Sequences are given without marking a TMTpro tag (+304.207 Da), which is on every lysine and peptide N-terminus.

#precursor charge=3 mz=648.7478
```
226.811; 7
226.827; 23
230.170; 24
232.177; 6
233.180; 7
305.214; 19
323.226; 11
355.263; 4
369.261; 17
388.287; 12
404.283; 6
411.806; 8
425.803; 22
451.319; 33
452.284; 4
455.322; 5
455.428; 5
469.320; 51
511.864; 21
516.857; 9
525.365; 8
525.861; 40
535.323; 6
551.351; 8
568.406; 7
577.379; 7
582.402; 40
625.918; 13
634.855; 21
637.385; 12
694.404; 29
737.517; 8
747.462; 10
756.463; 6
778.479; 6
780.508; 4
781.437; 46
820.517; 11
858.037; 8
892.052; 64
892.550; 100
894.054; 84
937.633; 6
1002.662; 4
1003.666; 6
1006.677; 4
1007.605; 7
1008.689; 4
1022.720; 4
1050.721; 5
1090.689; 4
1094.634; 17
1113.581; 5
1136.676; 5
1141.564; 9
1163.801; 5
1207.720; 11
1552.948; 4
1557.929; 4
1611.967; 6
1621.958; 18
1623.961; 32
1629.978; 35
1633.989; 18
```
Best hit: KISILSGGEK, confident, 99%
Mods: only the fixed ones | Mass error: -1.1 ppm | Share of listed intensity explained: 39% | From protein: ABC transporter, ATP-binding protein (Bd1414, Q6MN48) | Observed mass: 1943.222 Da | Stretches of unproven order: G8-E9
Annotation: 451.319 [y1], 637.385 [y3], 694.404 [y4], 781.437 [y5], 1007.605 [y7], 1094.634 [y8], 1207.720 [y9], 737.517 [b1], 369.261 [b1^2], 425.803 [b2^2], 937.633 [b3], 469.320 [b3^2], 1050.721 [b4], 525.861 [b4^2], 1163.801 [b5], 582.402 [b5^2], 625.918 [b6^2], 747.462 [b9^2], 516.857 [b4-H2O^2], 1022.720 [a4], 305.214 [cleaved tag]

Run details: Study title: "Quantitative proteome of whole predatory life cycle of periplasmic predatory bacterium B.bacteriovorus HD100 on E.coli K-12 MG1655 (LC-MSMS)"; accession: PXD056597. Material from Bdellovibrio bacteriovorus HD100 was analysed. enzyme=trypsin. Mass spectrometer: Orbitrap Fusion Lumos.